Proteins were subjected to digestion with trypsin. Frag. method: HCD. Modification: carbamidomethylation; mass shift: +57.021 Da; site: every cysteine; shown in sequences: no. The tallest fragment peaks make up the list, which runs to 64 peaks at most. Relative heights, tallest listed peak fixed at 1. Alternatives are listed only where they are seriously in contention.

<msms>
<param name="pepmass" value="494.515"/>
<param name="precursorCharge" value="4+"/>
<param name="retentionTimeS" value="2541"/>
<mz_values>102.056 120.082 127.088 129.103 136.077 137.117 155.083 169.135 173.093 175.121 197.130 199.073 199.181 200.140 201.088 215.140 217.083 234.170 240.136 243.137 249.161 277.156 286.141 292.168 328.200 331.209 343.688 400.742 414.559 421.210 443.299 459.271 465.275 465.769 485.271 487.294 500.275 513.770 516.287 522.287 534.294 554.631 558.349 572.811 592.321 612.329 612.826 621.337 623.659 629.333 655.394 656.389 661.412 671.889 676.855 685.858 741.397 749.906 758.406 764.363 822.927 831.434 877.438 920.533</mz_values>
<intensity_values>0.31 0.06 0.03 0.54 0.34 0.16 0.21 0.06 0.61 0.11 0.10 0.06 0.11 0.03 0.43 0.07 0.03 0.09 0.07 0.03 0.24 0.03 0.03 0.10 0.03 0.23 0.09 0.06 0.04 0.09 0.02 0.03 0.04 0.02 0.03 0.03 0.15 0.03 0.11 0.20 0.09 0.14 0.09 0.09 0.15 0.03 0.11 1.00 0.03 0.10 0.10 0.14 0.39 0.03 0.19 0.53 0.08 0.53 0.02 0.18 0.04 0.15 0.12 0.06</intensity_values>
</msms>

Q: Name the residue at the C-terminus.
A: Arginine, i.e. R.

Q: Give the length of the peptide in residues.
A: The peptide is 16 residues long.

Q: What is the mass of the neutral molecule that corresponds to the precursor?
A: The expression (m/z − 1.00728) × 4 evaluates to 1974.031 Da.

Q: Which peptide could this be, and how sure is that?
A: AELYKEPTNEELNRLR
How sure: secure

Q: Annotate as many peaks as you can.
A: 621.337 -> y_10^2 | 173.093 -> a_2 | 685.858 -> y_11^2 | 749.906 -> y_12^2 | 201.088 -> b_2 | 136.077 -> immonium Y | 102.056 -> immonium E | 249.161 -> LY-28 internal | 522.287 -> y_8^2 | 676.855 -> y_11-18^2 | 831.434 -> b_7 | 592.321 -> y_14^3 | 500.275 -> y_12^3 | 554.631 -> y_13^3 | 175.121 -> y_1 | 612.826 -> y_10-17^2 | 292.168 -> YK internal | 572.811 -> y_9^2 | 558.349 -> y_4 | 534.294 -> ELYK internal | 421.210 -> YKE internal | 741.397 -> y_12-17^2 | 215.140 -> EL-28 internal | 400.742 -> y_6^2 | 822.927 -> y_13-17^2 | 414.559 -> y_10^3 | 612.329 -> y_10-18^2 | 243.137 -> EL internal | 277.156 -> LY internal | 513.770 -> y_8-17^2

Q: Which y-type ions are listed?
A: y1, y4, y6, y8, y9, y10, y11, y12, y13 and y14.